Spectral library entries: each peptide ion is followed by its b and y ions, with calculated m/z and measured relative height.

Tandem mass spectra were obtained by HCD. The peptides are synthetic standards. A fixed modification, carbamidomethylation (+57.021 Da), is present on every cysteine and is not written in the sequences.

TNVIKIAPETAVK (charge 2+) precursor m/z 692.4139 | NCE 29
147.113 59 y1
216.098 27 b2
246.181 35 y2
315.166 100 b3
317.218 8 y3
418.266 30 y4
428.250 46 b4
478.792 18 y9(2+)
534.308 7 b10(2+)
535.334 19 y10(2+)
556.345 11 b5
569.827 10 b11(2+)
584.869 6 y11(2+)
644.361 58 y6
669.429 39 b6
715.398 78 y7
740.466 36 b7
828.483 90 y8
956.578 77 y9
966.562 10 b9
1069.662 36 y10
1138.647 16 b11
1237.715 8 b12

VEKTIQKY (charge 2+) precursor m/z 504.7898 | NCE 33
182.081 31 y1
229.118 56 b2
310.176 72 y2
357.213 6 b3
390.734 56 y6(2+)
414.253 4 b7(2+)
438.235 25 y3
455.256 28 y7(2+)
458.261 26 b4
551.319 18 y4
571.345 15 b5
652.366 51 y5
699.404 18 b6
780.461 100 y6
827.499 8 b7
909.504 46 y7

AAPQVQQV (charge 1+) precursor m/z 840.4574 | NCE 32
240.134 4 b3
246.145 30 y2
368.193 26 b4
374.203 18 y3
467.261 31 b5
473.272 13 y4
595.320 13 b6
601.330 3 y5
698.383 100 y6
723.378 8 b7

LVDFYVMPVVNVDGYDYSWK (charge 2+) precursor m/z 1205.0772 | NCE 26
147.113 2 y1
213.160 5 b2
328.187 21 b3
333.192 6 y2
420.224 10 y3
475.255 15 b4
583.287 9 y4
638.318 69 b5
698.314 10 y5
737.387 72 b6
771.367 13 y13(2+)
836.887 11 y14(2+)
861.378 3 y6
868.427 44 b7
918.399 19 y7
965.480 3 b8
967.953 3 y16(2+)
1033.426 17 y8
1064.548 6 b9
1132.495 8 y9
1163.617 4 b10
1246.537 27 y10
1345.606 14 y11
1376.728 1 b12
1444.674 3 y12
1541.727 100 y13
1672.768 26 y14
1771.836 7 y15

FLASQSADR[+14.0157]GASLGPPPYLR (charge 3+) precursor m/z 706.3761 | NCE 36
175.119 10 y1
261.160 38 b2
288.203 1 y2
323.190 7 y5(2+)
332.197 6 b3
371.716 7 y6(2+)
548.319 8 y4
645.372 19 y5
649.372 20 y12(2+)
706.886 3 y13(2+)
742.425 34 y6
785.920 29 y15(2+)
799.446 27 y7
849.950 16 y16(2+)
893.466 49 y17(2+)
912.530 5 y8
928.984 100 y18(2+)
985.526 7 y19(2+)
999.562 8 y9
1070.599 1 y10
1127.621 7 y11
1205.591 3 b12
1375.696 3 b14

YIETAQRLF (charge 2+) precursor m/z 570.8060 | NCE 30
166.086 17 y1
277.155 27 b2
279.170 3 y2
406.197 7 b3
431.725 3 b7(2+)
435.271 7 y3
563.330 11 y4
634.367 17 y5
735.415 38 y6
862.442 3 b7
864.457 100 y7
977.541 6 y8

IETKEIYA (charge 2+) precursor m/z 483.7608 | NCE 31
243.134 100 b2
253.118 77 y2
344.182 7 b3
357.705 4 b6(2+)
366.202 6 y3
472.277 70 b4
601.319 93 b5
623.340 18 y5
714.403 75 b6
724.388 86 y6
853.430 55 y7
877.467 16 b7